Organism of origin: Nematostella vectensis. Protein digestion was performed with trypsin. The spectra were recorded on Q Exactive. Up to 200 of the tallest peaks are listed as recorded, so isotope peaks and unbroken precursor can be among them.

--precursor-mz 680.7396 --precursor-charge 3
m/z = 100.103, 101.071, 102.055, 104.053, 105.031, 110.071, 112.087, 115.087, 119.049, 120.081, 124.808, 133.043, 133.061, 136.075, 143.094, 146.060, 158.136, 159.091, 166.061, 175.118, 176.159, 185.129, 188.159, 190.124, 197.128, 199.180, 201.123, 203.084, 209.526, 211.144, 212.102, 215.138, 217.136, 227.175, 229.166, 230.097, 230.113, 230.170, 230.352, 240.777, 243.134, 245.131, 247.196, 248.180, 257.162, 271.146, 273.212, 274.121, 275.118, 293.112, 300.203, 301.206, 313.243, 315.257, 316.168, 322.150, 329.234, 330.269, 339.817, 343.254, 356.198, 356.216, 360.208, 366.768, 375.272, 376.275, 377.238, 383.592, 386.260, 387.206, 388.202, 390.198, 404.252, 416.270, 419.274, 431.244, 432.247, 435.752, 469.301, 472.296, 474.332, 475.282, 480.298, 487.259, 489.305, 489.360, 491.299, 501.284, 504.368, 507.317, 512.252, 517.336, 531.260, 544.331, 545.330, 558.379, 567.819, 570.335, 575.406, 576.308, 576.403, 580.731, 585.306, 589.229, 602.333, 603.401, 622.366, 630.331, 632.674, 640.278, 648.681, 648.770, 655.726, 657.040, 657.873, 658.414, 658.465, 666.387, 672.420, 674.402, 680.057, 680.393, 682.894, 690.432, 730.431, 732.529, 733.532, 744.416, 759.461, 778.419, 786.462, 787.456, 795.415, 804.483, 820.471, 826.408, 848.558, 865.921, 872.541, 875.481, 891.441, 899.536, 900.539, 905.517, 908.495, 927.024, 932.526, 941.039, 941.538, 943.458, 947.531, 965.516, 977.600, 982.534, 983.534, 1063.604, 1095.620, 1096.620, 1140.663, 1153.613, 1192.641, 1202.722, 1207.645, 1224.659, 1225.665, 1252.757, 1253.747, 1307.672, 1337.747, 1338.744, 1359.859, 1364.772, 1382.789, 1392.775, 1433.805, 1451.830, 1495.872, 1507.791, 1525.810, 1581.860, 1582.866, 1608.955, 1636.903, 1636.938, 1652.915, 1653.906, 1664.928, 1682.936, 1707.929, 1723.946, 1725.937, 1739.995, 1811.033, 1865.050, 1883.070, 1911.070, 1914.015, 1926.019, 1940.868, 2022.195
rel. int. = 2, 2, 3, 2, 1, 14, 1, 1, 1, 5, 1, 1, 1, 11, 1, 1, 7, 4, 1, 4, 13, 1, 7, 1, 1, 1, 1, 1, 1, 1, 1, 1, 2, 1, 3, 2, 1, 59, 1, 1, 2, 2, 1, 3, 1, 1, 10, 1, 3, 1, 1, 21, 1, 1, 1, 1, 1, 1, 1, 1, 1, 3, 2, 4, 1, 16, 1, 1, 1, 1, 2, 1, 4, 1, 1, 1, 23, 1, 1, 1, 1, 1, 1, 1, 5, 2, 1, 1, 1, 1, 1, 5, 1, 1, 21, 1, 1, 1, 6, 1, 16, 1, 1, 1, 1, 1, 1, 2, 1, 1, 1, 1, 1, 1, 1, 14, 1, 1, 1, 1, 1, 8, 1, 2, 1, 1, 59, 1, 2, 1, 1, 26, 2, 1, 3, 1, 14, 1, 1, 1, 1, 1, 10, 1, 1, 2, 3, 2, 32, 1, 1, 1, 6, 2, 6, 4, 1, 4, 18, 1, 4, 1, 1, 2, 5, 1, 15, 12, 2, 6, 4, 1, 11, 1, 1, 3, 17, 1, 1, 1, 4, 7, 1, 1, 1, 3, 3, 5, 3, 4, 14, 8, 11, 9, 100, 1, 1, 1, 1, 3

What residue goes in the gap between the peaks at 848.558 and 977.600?
gap=129.042; residue=glutamate (E); residue mass=129.043

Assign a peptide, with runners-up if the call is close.
  [+229.1629]-AMILEIYEDK[+229.1629]K[+229.1629] | 99%

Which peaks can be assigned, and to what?
102.06 Imm-E, 104.05 Imm-M, 136.08 Imm-Y, 199.18 internal IL-CO, 215.14 internal LE-CO, 217.14 internal MI-CO, 227.18 internal IL, 230.17 whole tag, 243.13 internal LE, 245.13 internal MI, 273.21 a1, 293.11 internal YE, 301.21 b1, 356.22 internal ILE, 376.28 y1, 404.25 a2, 416.27 y3-NH3^2+, 432.25 b2, 469.30 internal ILEI, 480.30 y4-H2O^2+, 487.26 internal MILE, 489.31 y4^2+, 517.34 a3, 545.33 b3, 602.33 internal EDK[+229.1629], 658.41 b4, 682.89 y7-H2O^2+, 733.53 y2, 759.46 a5, 787.46 b5, 848.56 y3, 872.54 a6, 900.54 b6, 977.60 y4, 1063.60 b7, 1140.66 y5, 1192.64 b8, 1253.75 y6, 1307.67 b9, 1364.77 y7-H2O, 1382.79 y7, 1495.87 y8, 1608.96 y9, 1636.94 a10, 1664.93 b10, 1740.00 y10

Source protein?
K Homology domain-containing protein (NEMVEDRAFT_v1g211503, A7SFJ6), residues 261 to 271.

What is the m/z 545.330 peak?
That peak, m/z 545.330, is b3: the first 3 residues (AMI), charge 1+.

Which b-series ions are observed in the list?
b1, b2, b3, b4, b5, b6, b7, b8, b9 and b10.

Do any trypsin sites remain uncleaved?
Yes: after K10 (1 in all).